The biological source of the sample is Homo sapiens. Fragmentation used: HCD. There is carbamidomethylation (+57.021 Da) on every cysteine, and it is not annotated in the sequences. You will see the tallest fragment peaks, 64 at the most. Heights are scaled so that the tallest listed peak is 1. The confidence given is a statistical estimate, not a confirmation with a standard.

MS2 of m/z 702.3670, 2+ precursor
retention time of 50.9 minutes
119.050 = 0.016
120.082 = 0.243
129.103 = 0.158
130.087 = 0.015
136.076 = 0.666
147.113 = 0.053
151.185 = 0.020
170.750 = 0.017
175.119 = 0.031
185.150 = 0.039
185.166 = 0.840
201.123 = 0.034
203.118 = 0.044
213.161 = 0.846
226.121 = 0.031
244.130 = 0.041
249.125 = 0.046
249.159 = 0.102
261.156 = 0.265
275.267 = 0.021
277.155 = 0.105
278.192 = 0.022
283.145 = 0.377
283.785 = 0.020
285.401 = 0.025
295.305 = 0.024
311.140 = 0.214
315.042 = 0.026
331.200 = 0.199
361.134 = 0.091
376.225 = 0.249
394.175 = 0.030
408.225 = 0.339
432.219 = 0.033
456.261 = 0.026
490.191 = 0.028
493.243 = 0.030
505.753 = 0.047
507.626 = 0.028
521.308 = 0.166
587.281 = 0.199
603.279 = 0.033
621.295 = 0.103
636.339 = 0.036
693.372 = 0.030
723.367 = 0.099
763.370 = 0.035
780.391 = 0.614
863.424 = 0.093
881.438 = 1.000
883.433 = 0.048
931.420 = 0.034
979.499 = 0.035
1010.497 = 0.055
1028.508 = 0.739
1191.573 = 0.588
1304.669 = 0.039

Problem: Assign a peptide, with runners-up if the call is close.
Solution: VLYFTGSDIFNK
Match confidence: 0.99

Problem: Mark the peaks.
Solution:
120.08 → Imm-F
129.10 → y1-H2O
130.09 → y1-NH3
136.08 → Imm-Y
147.11 → y1
185.17 → a2
213.16 → b2
244.13 → y2-NH3
249.13 → FT internal
249.16 → LY-CO internal
261.16 → y2
277.16 → LY internal
283.15 → YF-CO internal
311.14 → YF internal
361.13 → TGSD internal
376.23 → b3
408.23 → y3
432.22 → y8-H2O++
505.75 → y9-H2O++
521.31 → y4
587.28 → y10-H2O++
636.34 → y5
723.37 → y6
763.37 → y7-NH3
780.39 → y7
863.42 → y8-H2O
881.44 → y8
1010.50 → y9-H2O
1028.51 → y9
1191.57 → y10

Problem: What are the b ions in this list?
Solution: b2 and b3.

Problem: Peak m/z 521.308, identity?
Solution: The ion observed at m/z 521.308 is y4. It represents the last 4 residues (IFNK), charge 1+.